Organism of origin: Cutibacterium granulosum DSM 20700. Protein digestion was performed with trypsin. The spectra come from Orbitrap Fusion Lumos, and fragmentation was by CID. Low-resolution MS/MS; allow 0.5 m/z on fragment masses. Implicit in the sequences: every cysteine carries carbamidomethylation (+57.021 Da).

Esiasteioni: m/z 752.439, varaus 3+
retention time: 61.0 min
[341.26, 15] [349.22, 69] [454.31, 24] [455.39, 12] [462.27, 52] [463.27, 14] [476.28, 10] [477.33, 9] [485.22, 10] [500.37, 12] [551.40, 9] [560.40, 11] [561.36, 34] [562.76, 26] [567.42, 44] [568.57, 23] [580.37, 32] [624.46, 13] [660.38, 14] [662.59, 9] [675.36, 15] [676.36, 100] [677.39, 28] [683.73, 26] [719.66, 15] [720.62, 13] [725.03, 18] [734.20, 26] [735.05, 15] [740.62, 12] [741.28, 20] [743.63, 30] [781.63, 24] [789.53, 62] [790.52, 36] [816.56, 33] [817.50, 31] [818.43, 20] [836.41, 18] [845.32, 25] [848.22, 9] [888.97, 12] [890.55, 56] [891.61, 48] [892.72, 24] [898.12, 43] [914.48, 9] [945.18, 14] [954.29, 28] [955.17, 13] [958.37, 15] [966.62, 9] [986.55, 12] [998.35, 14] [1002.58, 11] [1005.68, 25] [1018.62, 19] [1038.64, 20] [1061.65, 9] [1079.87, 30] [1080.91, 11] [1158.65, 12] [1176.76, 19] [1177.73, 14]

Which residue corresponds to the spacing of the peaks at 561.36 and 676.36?
The step is 115.00; aspartate (D) has residue mass 115.03 and matches it.

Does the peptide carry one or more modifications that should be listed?
Modifications to report: none.

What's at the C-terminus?
Arginine [R].

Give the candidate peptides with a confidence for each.
KVIILGPTGSIGTQTLDVISSR
Estimated probability: 0.99
Next best: n/a

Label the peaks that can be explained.
349.22: y3 | 462.27: y4 | 561.36: y5 | 676.36: y6 | 789.53: y7 | 890.55: y8 | 1018.62: y9 | 1176.76: y11 | 816.56: y16(2+) | 958.37: y19(2+) | 341.26: b3 | 454.31: b4 | 567.42: b5 | 624.46: b6 | 966.62: b10 | 683.73: b14(2+) | 734.20: b15(2+) | 848.22: b17(2+) | 954.29: b19(2+) | 1061.65: b11-H2O | 725.03: b15-H2O(2+) | 781.63: b16-H2O(2+) | 945.18: b19-H2O(2+) | 463.27: y4 13C | 677.39: y6 13C | 1177.73: y11 13C

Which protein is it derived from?
1-deoxy-D-xylulose 5-phosphate reductoisomerase (dxr, A0A9X5LVE6), residues 3 to 24.

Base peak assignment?
The peak at m/z 676.36 is y6: the last 6 residues (DVISSR), charge 1+.

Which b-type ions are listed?
b3, b4, b5, b6, b10, b14, b15, b17 and b19.

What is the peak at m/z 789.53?
m/z 789.53, ion y7, the last 7 residues (LDVISSR), charge 1+.